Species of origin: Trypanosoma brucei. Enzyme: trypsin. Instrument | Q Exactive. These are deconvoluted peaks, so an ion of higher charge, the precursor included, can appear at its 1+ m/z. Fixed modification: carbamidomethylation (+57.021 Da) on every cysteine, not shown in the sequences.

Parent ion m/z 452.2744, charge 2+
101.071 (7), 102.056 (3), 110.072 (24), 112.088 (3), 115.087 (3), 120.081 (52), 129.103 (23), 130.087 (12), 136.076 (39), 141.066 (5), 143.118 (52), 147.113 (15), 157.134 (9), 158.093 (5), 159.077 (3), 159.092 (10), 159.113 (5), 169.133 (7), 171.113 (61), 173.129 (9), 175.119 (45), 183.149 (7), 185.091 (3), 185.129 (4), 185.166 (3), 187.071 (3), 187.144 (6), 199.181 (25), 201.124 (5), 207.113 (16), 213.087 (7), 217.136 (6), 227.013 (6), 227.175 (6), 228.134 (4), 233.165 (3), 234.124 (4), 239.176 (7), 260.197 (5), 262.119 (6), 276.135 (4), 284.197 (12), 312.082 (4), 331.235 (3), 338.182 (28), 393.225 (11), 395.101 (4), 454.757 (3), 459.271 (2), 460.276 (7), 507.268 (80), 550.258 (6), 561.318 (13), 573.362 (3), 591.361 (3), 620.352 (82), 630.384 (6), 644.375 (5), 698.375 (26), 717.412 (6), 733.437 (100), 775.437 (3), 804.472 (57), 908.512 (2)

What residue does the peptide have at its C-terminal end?
Arginine, R.

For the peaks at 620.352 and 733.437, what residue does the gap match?
A difference of 113.085 is observed; it matches leucine or isoleucine (L/I), residue mass 113.084.

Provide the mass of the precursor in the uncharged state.
902.534 Da, from (m/z − 1.00728) × 2.

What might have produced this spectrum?
  VALINFAR - very high

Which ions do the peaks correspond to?
Imm-R-NH3 = 112.09, Imm-F = 120.08, a2 = 143.12, internal-AL-CO = 157.13, y1-NH3 = 158.09, b2 = 171.11, y1 = 175.12, internal-AL = 185.13, internal-LI-CO = 199.18, internal-LI = 227.18, internal-IN = 228.13, internal-NF-CO = 234.12, internal-NF = 262.12, b3 = 284.20, y3 = 393.23, y4 = 507.27, y5 = 620.35, y6 = 733.44, y7 = 804.47

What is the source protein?
Endoplasmic reticulum oxidoreductin, putative (Tb08.4A8.590, Q57UW3), residues 410 to 417.